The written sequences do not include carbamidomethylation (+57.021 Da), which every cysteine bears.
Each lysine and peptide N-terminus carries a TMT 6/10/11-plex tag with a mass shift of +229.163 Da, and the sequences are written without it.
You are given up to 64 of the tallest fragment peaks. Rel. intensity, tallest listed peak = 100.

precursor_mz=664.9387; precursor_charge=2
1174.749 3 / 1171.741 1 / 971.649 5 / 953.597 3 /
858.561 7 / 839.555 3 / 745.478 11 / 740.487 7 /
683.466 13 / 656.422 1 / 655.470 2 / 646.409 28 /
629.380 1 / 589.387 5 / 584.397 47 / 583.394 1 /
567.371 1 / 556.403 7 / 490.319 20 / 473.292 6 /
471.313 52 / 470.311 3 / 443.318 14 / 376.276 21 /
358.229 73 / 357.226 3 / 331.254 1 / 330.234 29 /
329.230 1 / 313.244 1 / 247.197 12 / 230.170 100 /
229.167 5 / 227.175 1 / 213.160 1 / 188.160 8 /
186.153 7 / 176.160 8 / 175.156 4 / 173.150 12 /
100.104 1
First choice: QLLVGVNK
Confidence: 99%
PTMs: only the fixed ones; Chemical formula: C55[13C]8H111N13[15N]2O15; Share of listed intensity explained: 86%; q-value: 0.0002; Precursor neutral mass: 1327.863 Da
Peaks accounted for: {"376.276": "y1", "490.319": "y2", "589.387": "y3", "646.409": "y4", "745.478": "y5", "858.561": "y6", "971.649": "y7", "358.229": "b1", "471.313": "b2", "584.397": "b3", "683.466": "b4", "740.487": "b5", "839.555": "b6", "953.597": "b7", "473.292": "y2-NH3", "629.380": "y4-NH3", "567.371": "b3-NH3", "330.234": "a1", "443.318": "a2", "556.403": "a3", "655.470": "a4", "656.422": "prec-NH3^2", "213.160": "internal LV", "227.175": "internal LL", "230.170": "cleaved tag"}

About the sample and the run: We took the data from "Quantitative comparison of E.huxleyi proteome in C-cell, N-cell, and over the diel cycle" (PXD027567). Species of origin: Emiliania huxleyi. The peptides come from proteins digested with trypsin. How were the spectra acquired? On Q Exactive HF, using HCD.